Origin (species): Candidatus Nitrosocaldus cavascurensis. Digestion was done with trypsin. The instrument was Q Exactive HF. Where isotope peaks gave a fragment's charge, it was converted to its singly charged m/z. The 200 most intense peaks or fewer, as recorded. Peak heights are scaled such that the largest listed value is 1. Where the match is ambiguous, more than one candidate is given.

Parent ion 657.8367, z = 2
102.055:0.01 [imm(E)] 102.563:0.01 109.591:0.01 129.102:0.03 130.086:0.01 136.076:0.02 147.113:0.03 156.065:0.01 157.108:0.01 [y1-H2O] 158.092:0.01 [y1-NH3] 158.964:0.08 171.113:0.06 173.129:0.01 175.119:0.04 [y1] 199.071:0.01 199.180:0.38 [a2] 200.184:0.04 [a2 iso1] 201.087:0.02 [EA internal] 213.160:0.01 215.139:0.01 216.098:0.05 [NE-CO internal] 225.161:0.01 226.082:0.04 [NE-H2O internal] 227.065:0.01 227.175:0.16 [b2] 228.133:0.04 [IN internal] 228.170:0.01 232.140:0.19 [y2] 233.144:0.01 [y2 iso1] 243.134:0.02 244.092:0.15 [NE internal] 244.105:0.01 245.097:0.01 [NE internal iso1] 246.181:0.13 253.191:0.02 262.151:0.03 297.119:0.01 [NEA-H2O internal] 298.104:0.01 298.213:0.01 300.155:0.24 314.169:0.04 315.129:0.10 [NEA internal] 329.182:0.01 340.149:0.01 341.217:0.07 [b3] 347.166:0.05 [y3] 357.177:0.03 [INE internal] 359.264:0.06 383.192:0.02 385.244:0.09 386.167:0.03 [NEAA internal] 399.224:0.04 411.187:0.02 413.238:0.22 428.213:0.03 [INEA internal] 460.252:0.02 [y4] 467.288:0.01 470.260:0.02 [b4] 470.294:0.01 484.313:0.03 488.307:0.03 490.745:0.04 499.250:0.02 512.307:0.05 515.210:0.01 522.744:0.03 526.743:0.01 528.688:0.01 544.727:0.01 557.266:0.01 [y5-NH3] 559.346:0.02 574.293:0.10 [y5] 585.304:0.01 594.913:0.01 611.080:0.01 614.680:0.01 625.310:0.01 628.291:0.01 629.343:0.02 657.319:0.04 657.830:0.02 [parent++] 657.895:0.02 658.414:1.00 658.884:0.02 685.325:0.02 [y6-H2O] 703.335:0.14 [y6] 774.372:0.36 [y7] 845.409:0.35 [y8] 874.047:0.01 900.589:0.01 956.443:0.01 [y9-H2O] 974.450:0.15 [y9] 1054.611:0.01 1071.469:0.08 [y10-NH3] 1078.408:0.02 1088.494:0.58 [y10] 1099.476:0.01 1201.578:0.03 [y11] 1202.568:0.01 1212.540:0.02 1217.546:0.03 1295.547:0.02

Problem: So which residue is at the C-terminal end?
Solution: The residue is arginine (R).

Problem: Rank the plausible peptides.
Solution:
  IINEAAENIDGR (99%)

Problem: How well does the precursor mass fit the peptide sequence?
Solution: +1.0 ppm, based on a calculated m/z of 657.8360.

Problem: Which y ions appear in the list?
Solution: y1, y2, y3, y4, y5, y6, y7, y8, y9, y10 and y11.